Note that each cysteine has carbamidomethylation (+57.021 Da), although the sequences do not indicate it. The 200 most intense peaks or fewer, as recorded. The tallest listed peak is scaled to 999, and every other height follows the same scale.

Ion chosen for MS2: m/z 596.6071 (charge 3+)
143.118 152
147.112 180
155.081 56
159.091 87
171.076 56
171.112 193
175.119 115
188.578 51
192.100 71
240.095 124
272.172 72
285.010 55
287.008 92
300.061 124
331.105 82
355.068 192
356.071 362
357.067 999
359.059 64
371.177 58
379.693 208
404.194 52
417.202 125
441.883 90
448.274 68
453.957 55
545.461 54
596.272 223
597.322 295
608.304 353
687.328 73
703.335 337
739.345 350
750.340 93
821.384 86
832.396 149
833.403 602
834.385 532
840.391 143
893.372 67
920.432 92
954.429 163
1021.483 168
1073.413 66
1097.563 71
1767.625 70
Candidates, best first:
* GTSRTEAMNTMCSTLK (0.90)
Modifications: only the fixed ones
Chemical formula: C69H122N22O27S3
Calculated monoisotopic mass: 1786.8012 Da
Bonds covered: 7 of 15
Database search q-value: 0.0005
From protein: Acetyl-CoA carboxylase (pod-2, H2L0M0)
Location: 609-624
Species: Caenorhabditis elegans
Neutral mass: 1786.799 Da
Matched peaks:
608.304 y5
739.345 y6
703.335 b7
147.112 y1
954.429 y8
840.391 y7
448.274 y4

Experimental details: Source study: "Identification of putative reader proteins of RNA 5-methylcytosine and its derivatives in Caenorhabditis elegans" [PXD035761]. The sample material stems from Caenorhabditis elegans. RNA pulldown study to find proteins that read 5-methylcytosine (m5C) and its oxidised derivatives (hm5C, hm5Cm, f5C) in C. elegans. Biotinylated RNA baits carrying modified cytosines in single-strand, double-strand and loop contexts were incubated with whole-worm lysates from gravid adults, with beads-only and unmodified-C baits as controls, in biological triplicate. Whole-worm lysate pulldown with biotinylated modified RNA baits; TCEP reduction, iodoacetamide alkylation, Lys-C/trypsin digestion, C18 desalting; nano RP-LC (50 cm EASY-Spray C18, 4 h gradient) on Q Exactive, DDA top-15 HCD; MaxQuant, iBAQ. Sample details: material: whole worm lysate, RNA bait pulldown; time: gravid adult; medium: NGM plates with E. coli HB101. The proteins had been digested by trypsin. The instrument used was Q Exactive. Charge deconvolution was applied to those fragments whose charge was readable.